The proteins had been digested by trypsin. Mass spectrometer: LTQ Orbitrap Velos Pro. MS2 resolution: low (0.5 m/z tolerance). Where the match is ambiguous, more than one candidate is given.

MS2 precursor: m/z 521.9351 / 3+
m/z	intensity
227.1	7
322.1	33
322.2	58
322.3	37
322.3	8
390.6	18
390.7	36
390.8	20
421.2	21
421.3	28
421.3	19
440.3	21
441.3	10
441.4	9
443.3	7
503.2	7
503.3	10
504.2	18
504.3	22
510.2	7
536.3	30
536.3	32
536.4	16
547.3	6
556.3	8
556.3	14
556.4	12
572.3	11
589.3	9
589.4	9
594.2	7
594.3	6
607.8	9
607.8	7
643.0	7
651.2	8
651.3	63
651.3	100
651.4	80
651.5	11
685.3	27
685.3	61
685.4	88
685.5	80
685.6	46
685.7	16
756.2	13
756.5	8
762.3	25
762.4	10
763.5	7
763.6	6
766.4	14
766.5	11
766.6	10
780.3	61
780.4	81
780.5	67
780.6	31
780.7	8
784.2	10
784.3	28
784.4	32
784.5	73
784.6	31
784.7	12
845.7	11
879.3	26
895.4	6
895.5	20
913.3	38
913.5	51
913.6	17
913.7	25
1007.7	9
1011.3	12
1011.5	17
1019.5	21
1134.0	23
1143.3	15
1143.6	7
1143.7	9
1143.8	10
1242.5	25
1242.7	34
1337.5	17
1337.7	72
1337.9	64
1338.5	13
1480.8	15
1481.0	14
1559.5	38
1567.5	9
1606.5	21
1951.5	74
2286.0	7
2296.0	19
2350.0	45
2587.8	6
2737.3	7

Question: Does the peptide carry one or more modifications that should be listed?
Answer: None.

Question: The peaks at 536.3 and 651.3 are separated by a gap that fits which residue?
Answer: Peak-to-peak difference 115.0; matches aspartate (D), residue mass 115.0.

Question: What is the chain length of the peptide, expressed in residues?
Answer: A total of 13 residues.

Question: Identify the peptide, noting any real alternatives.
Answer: IITLDEVEDDVFR - near certain

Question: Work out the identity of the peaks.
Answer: 227.1: b2, 322.2: y2, 390.7: y6++, 421.3: y3, 440.3: y7++, 536.3: y4, 556.3: b5, 572.3: b10++, 651.3: y5, 685.4: b6, 762.3: y6-H2O, 766.4: b7-H2O, 780.4: y6, 784.5: b7, 879.3: y7, 895.5: b8-H2O, 913.5: b8, 1143.8: b10, 1242.7: b11, 1337.7: y11

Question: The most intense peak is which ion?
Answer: Peak at m/z 651.3, assigned y5: the last 5 residues (DDVFR), charge 1+.

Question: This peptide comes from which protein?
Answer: Glucose-specific phosphotransferase enzyme IIA component (crr, A0AAE2EJD7, Mycoplasma mycoides), residues 18 to 30.

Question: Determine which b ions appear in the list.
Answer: b2, b5, b6, b7, b8, b10 and b11.